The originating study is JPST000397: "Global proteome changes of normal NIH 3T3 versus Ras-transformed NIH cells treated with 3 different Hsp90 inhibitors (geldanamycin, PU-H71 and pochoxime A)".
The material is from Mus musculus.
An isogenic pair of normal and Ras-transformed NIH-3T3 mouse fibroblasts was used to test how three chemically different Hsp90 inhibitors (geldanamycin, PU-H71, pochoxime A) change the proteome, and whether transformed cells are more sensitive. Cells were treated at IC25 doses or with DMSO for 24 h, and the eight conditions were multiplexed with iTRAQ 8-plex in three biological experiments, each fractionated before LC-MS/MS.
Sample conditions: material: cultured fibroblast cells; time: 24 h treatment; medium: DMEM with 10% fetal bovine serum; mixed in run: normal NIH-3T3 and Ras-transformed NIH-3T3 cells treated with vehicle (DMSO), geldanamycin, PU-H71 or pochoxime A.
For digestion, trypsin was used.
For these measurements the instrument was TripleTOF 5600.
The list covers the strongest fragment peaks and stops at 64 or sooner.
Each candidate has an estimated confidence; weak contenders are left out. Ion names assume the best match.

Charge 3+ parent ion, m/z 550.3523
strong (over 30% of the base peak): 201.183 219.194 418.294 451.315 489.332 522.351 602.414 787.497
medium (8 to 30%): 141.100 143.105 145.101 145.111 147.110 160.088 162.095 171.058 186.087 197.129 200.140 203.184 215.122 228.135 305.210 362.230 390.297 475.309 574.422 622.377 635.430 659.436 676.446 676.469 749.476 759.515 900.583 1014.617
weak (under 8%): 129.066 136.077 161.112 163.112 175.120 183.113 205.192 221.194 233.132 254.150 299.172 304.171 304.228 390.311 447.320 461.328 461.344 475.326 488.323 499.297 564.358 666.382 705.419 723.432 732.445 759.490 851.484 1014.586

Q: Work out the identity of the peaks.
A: 451.32 y1 +K(itraq8), 522.35 y2 +A, 635.43 y3 +I, 749.48 y4 +N, 418.29 b1 +(itraq8)-L, 489.33 b2 +A, 602.41 b3 +L, 659.44 b4 +G, 787.50 b5 +Q, 900.58 b6 +I, 1014.62 b7 +N, 732.45 y4-NH3, 390.30 a1, 574.42 a3, 186.09 GQ internal, 228.14 IN internal, 299.17 LGQ internal, 305.21 intact tag

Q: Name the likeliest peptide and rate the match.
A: (itraq8)-LALGQINIAK(itraq8) [near certain]

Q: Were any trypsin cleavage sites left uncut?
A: Zero.

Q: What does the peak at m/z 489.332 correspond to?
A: Ion: b2. m/z: 489.332. Corresponds to the first 2 residues (LA), charge 1+.

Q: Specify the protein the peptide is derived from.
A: GTP-binding protein 4 (Gtpbp4, Q99ME9), residues 94 to 103.